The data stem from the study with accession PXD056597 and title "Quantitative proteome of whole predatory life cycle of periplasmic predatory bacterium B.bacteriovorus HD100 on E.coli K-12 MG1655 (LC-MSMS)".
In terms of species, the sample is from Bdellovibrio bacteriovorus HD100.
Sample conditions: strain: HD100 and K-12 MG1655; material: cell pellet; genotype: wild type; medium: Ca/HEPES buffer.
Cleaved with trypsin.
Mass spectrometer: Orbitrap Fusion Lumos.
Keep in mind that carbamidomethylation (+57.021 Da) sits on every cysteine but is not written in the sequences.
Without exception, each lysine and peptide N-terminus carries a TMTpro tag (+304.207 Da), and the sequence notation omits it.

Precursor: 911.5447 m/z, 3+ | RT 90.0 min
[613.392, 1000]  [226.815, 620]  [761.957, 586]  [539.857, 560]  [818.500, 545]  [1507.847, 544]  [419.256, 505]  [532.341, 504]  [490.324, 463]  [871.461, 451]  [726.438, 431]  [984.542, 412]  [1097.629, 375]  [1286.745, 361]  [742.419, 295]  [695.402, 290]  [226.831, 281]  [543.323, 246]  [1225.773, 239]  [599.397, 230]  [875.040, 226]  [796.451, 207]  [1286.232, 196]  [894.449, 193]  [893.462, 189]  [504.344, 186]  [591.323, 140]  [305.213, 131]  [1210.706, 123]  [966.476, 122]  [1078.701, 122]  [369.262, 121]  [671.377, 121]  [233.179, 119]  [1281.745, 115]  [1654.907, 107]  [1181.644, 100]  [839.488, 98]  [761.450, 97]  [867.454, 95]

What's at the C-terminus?
It is arginine (R).

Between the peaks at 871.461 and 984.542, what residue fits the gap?
Difference 113.081, in line with leucine or isoleucine (L/I) (residue mass 113.084).

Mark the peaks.
y5 (543.323), y6 (671.377), y7 (742.419), y8 (871.461), y9 (984.542), y10 (1097.629), y11 (1210.706), y12 (1281.745), y14 (1507.847), y15 (1654.907), b1++ (369.262), b3++ (490.324), b4 (1078.701), b4++ (539.857), b5 (1225.773), b5++ (613.392), b7++ (726.438), b8++ (761.957), b9++ (818.500), b10++ (875.040), intact tag (305.213)

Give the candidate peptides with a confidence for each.
KLEVFPEALLIEAQPLTGR
Match probability: 0.99